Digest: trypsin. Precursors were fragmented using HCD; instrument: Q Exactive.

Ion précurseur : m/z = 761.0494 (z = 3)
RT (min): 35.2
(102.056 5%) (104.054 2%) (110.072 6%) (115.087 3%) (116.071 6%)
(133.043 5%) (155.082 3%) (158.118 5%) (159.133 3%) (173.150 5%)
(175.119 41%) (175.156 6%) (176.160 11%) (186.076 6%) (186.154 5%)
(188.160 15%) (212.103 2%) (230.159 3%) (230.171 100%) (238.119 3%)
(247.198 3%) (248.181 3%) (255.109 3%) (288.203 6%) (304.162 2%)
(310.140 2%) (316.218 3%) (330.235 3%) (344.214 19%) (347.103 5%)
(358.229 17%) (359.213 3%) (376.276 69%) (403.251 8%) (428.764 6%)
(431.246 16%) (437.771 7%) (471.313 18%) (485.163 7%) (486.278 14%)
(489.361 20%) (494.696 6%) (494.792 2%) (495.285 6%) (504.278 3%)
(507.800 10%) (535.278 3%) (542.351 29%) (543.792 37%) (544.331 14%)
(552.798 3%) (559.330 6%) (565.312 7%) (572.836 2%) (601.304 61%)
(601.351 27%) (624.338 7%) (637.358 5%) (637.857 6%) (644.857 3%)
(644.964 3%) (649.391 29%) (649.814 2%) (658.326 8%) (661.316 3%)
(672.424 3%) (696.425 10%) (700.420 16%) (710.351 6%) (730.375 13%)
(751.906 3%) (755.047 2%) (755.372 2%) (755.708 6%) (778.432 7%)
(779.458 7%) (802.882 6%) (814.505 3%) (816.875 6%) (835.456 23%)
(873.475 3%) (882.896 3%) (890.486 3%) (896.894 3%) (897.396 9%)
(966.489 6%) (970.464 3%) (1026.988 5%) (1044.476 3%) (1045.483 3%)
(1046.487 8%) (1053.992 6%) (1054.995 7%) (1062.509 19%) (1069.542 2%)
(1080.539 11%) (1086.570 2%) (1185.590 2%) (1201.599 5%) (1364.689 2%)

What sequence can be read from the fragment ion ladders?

Charge 3+ and m/z 761.0494 put the neutral mass of the precursor at 2280.126 Da.

Reading the y ions from the C-terminus, with water plus a proton (19.018) as the start:
y1 376.276: +357.258 = K(+229.16)
y2 489.361: +113.085 = L/I
y3 649.391: +160.030 = C(+57.02)
y4 778.432: +129.041 = E
y5 835.456: +57.024 = G
y6 966.489: +131.033 = M
y7 1080.539: +114.050 = N
Subtract the last y ion from the whole peptide (MH+): 1200.59 = an unassigned stretch

Reading the b ions from the N-terminus, with a proton (1.007) as the start:
b1 344.214: +343.207 = N with the terminal +229.16
b2 431.246: +87.032 = S
b3 544.331: +113.085 = L/I
b4 601.351: +57.020 = G
b5 700.420: +99.069 = V
b ion 1086.570: +386.150 = an unassigned stretch
b ion 1201.599: +115.029 = D

Sequence with mass gaps: [+229.1629]-NSLGV[386.150]DNMGEC[+57.0215]LK[+229.1629]. Any L could be I.

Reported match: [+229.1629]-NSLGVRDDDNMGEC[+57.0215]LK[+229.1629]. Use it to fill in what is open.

Gap 386.150 -> RDD (386.155)
Total: 2280.124 Da calculated, 2280.126 Da from the precursor.

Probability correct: 99%
Labelled peaks: 376.276 y_1, 489.361 y_2, 649.391 y_3, 778.432 y_4, 835.456 y_5, 966.489 y_6, 1080.539 y_7, 344.214 b_1, 431.246 b_2, 544.331 b_3, 601.351 b_4, 700.420 b_5, 428.764 b_6++, 486.278 b_7++, 1086.570 b_8, 543.792 b_8++, 1201.599 b_9, 601.304 b_9++, 658.326 b_10++, 816.875 b_13++, 896.894 b_14++, 1069.542 b_8-NH3, 535.278 b_8-NH3++, 649.814 b_10-NH3++, 316.218 a_1, 403.251 a_2, 672.424 a_5, 755.047 precursor-H2O+++, 755.372 precursor-NH3+++, 347.103 internal-GEC[+57.0215], 102.056 Imm-E, 104.054 Imm-M, 133.043 Imm-C(cam), 230.171 tag ion, 755.708 precursor-NH3+++ 13C